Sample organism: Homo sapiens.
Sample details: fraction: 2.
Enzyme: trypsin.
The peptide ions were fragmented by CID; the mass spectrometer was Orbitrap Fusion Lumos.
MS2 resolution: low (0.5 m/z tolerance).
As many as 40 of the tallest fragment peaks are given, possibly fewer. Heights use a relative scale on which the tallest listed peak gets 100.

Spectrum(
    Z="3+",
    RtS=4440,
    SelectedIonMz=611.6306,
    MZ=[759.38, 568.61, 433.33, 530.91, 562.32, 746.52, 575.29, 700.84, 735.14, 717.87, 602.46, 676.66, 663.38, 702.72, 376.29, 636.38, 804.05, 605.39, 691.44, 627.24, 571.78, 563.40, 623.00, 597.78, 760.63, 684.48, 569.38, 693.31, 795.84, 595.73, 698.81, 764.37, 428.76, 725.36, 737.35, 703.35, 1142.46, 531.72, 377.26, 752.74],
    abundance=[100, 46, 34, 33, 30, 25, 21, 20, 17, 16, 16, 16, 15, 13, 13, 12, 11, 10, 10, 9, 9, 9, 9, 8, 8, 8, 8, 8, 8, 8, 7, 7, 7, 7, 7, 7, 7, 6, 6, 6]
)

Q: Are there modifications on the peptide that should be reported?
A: Yes. Modification entry: acetylation on the N-terminus, oxidation on M8 and a TMT 6/10/11-plex tag on K14.

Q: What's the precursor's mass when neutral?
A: (m/z − 1.00728) × 3 = 1831.870 Da.

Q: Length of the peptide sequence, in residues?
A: Residue count: 14.

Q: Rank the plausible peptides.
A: [Acetyl]-ALDGPEQM[Oxidation]ELEEGK[TMT6plex]
Estimated probability: 99%

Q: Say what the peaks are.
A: y1 (376.29); y2 (433.33); y3 (562.32); y3 isotope (563.40); b10^2+ (571.78); y8-18^2+ (595.73); b11-18^2+ (627.24); b11^2+ (636.38); y4 (691.44); b12^2+ (700.84); y10^2+ (717.87); y11-18^2+ (737.35); y11^2+ (746.52); y12^2+ (804.05); b10 (1142.46)